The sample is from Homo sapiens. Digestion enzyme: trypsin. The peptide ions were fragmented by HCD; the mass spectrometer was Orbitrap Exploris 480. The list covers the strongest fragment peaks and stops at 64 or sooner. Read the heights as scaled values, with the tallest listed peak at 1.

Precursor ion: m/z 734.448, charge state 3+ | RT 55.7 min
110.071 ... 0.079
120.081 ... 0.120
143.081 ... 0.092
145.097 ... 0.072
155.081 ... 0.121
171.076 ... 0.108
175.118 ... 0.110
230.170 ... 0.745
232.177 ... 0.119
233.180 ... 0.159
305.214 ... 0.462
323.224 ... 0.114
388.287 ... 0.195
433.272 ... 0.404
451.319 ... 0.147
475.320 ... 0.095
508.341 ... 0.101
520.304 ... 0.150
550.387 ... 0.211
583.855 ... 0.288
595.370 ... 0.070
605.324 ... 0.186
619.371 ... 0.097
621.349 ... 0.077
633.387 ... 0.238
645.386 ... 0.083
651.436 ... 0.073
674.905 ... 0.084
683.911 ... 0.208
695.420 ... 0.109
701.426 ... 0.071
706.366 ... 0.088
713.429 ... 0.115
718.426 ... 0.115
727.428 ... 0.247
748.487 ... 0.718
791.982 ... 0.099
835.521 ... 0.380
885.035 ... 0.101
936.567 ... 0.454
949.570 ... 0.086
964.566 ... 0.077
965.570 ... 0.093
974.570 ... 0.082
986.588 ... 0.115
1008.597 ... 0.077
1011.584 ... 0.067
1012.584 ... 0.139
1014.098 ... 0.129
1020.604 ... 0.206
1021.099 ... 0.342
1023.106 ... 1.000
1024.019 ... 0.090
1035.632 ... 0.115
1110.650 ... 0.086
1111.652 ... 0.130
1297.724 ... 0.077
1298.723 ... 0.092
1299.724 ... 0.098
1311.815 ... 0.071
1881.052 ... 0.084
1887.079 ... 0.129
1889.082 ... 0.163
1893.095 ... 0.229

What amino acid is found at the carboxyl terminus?
Residue: valine (V).

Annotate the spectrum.
550.39  y2
651.44  y3
748.49  y4
835.52  y5
936.57  y6
1035.63  y7
791.98  y9²⁺
885.04  y11²⁺
433.27  b1
520.30  b2
619.37  b3
583.86  b5²⁺
633.39  b6²⁺
683.91  b7²⁺
727.43  b8²⁺
674.91  b7-H2O²⁺
718.43  b8-H2O²⁺
305.21  cleaved tag

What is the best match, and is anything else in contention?
(+304.21)-QSVDK(+304.21)VTSPTK(+304.21)V
Assignment confidence: confident, 99%
Runners-up: none

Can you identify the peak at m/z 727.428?
m/z 727.428, ion b8²⁺, the first 8 residues (QSVDKVTS), charge 2+.